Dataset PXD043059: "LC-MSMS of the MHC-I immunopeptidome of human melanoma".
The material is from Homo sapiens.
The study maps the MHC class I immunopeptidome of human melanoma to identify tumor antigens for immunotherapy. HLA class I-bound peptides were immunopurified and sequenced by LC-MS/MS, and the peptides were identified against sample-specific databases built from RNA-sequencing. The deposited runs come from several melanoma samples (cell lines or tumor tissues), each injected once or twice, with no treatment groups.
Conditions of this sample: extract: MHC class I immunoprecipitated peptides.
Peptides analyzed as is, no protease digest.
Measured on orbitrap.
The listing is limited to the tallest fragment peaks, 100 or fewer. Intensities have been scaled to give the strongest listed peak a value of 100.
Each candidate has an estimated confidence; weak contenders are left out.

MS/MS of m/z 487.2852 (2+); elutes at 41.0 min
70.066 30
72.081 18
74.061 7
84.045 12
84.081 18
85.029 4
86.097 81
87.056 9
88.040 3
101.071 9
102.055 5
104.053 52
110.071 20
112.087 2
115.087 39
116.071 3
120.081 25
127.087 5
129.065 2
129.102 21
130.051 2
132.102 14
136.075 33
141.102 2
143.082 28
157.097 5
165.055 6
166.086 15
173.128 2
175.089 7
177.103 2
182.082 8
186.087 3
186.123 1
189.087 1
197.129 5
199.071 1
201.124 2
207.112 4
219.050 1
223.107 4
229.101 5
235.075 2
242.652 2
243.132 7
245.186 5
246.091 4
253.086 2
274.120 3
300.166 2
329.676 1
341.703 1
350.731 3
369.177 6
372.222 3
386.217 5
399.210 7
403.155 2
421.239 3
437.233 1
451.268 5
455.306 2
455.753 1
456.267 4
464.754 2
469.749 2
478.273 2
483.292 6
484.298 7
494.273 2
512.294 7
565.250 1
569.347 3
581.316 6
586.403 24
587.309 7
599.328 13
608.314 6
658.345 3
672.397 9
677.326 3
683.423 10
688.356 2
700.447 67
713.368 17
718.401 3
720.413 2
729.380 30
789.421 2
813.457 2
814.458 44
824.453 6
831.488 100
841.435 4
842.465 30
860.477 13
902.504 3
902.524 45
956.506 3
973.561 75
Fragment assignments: 132.10 [y1] | 245.19 [y2] | 586.40 [y5] | 700.45 [y6] | 350.73 [y6^2] | 831.49 [y7] | 902.52 [y8] | 143.08 [b2] | 274.12 [b3] | 729.38 [b7] | 842.47 [b8] | 683.42 [y6-NH3] | 814.46 [y7-NH3] | 824.45 [b8-H2O] | 115.09 [a2] | 478.27 [parent-H2O^2] | 973.56 [parent] | 246.09 [int(MN)] | 455.31 [int(GRKI)] | 456.27 [int(NGRK)] | 84.08 [immonium K-NH3] | 86.10 [immonium L/I] | 87.06 [immonium N] | 104.05 [immonium M] | 112.09 [immonium R-NH3]
Matches:
1. AAMNGRKIL: 99%
Modified residues: none; Theoretical neutral mass: 972.5539 Da; Precursor error: +2.0 ppm; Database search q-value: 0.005; Taxon: Homo sapiens; Residues whose order the peaks leave open: G5-K7